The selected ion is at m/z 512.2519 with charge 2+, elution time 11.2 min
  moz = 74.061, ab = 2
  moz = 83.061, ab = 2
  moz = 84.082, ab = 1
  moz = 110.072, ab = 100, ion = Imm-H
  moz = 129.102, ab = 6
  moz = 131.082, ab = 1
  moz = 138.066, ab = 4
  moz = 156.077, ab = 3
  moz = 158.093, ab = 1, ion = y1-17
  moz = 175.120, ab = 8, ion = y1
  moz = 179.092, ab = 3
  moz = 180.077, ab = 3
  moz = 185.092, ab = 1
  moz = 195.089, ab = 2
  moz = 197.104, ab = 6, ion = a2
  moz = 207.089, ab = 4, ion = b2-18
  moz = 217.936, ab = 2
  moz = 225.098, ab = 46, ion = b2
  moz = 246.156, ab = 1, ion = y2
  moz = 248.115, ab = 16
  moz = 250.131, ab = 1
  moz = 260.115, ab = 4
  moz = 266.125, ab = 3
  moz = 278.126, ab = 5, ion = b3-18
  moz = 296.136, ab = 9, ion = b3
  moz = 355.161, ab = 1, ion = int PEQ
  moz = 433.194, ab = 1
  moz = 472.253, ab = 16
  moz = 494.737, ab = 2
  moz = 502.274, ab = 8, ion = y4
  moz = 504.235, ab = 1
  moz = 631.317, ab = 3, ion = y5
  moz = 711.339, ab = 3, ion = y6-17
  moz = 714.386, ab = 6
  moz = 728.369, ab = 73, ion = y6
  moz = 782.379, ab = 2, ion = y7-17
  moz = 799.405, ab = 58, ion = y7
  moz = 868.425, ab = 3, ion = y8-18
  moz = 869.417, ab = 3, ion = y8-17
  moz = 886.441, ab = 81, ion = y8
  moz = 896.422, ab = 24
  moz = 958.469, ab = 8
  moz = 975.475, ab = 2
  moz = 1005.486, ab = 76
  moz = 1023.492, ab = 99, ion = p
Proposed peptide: HSAPEQQAR [firm]
Mass error: -0.1 ppm
Share of listed intensity explained: 73%
Bonds covered: 7 of 8
Protein's organism: Homo sapiens
Precursor neutral mass: 1022.489 Da

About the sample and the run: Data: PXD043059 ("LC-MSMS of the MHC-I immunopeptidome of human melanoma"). Sample organism: Homo sapiens. The sample: extract: MHC class I immunoprecipitated peptides. The peptides were analyzed without enzymatic digestion. The experiment used orbitrap as its mass spectrometer.